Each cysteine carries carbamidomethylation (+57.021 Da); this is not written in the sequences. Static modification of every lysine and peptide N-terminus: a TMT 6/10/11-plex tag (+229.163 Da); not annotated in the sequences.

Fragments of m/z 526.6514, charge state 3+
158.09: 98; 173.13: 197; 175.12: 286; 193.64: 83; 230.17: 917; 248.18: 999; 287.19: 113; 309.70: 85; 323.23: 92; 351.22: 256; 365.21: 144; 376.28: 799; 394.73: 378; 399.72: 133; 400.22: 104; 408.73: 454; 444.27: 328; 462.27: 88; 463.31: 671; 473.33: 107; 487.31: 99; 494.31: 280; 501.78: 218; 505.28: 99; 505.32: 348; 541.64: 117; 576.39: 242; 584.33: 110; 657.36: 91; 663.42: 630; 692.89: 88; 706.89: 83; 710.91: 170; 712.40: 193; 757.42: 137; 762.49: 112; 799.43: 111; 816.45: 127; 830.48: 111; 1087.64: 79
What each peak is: y1 +K (376.28), y2 +S (463.31), y3 +L (576.39), y4 +S (663.42), y5 +V (762.49), b1^2+ +R (193.64), b4^2+ +SQQ (365.21), b5 +S (816.45), b5^2+ (408.73), b7^2+ +VS (501.78), b3-NH3 (584.33), b4-NH3 (712.40), b5-NH3 (799.43), b5-H2O^2+ (399.72), b5-NH3^2+ (400.22), tag ion (230.17)
Possible peptides:
1. RSQQSVSLSK [confident, 99%]
Modified residues: only the fixed ones; Chemical formula: C61[13C]8H122N18[15N]2O21; Mass error: +1.3 ppm; Intensity explained: 52%; Bond coverage: 7 of 9; Source protein: A-kinase anchor protein 13 (AKAP13, Q12802); Location: 1894-1903; Species: Homo sapiens; Stretches of unproven order: S2-Q4

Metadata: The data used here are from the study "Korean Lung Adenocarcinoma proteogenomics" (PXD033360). Species of origin: Homo sapiens. The sample: material: lung tissue; clinical group: never-smoker lung adenocarcinoma without EGFR or ALK alteration; extract: tryptic peptides, high-pH reversed-phase fraction, global proteome; fraction: 1. The peptides result from digestion with trypsin. Setup: Q Exactive, HCD.